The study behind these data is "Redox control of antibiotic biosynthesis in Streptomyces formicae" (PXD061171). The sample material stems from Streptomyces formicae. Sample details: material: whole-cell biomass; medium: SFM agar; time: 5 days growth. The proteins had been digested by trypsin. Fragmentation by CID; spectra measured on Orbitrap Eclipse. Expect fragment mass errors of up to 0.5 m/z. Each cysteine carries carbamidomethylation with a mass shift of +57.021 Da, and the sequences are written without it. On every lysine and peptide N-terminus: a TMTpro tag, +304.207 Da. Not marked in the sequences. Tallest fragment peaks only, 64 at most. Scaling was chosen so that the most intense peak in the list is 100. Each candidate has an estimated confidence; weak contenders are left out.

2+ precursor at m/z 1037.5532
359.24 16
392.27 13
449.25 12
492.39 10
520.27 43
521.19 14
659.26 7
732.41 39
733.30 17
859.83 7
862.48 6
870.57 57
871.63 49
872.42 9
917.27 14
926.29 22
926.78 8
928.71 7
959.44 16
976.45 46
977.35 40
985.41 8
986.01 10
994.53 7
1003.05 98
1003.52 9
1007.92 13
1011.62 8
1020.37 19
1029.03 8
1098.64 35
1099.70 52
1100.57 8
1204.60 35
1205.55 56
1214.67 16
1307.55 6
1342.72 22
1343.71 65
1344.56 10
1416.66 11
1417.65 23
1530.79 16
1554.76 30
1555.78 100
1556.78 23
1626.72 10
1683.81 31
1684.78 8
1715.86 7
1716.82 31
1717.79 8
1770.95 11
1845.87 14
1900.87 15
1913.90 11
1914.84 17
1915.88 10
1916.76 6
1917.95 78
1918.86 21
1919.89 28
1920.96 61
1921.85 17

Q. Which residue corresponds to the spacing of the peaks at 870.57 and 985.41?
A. The residue mass of aspartate (D) is 115.03, which matches the gap of 114.84.

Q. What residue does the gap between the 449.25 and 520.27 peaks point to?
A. A gap of 71.02 fits alanine (A), residue mass 71.04.

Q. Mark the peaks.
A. 359.24 y3, 392.27 b1, 449.25 b2, 492.39 a3, 520.27 b3, 521.19 b3 13C, 732.41 b5, 733.30 b5 13C, 870.57 y8, 959.44 b7-17, 976.45 b7, 985.41 y9, 1098.64 y10, 1204.60 b9, 1342.72 y12, 1416.66 b11, 1554.76 y14, 1715.86 b14

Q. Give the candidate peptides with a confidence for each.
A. SGAPDEDLDLVLADLAR
Reliability: 0.99

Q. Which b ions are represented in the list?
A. b1, b2, b3, b5, b7, b9, b11 and b14.

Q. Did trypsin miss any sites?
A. None present.